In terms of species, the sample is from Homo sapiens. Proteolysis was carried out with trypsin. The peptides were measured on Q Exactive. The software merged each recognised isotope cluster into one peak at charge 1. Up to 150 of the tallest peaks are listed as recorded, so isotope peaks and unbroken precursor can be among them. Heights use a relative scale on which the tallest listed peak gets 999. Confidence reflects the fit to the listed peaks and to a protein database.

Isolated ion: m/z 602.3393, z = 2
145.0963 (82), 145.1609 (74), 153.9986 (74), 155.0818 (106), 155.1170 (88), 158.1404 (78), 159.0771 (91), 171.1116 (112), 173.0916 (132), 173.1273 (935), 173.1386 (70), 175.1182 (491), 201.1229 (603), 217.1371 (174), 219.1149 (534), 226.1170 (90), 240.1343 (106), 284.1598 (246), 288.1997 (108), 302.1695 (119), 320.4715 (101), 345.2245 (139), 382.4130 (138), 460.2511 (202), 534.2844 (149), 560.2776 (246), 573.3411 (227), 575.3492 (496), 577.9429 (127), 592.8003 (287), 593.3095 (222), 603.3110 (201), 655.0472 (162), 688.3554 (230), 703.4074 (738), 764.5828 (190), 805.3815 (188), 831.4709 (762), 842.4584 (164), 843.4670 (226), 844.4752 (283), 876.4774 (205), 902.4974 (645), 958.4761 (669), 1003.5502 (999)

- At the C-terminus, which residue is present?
  Arginine, R.

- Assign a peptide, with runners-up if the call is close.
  {"SLTAQQSSLIR": "99%"}

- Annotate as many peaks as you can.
  y_9	1003.5502
a_2	173.1273
y_7	831.4709
y_6	703.4074
y_8	902.4974
b_2	201.1229
y_5	575.3492
y_1	175.1182
b_3-H2O	284.1598
TA internal	173.0916
b_3	302.1695
y_2	288.1997
TA-H2O internal	155.0818
TA-CO internal	145.0963

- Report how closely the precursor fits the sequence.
  The computed m/z is 602.3382; the error is therefore +1.8 ppm.

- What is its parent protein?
  E3 ubiquitin-protein ligase UHRF1 (UHRF1, Q96T88), residues 675 to 685.

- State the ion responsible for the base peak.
  The peak at m/z 1003.5502 comes from y_9, that is, the last 9 residues (TAQQSSLIR), charge 1+.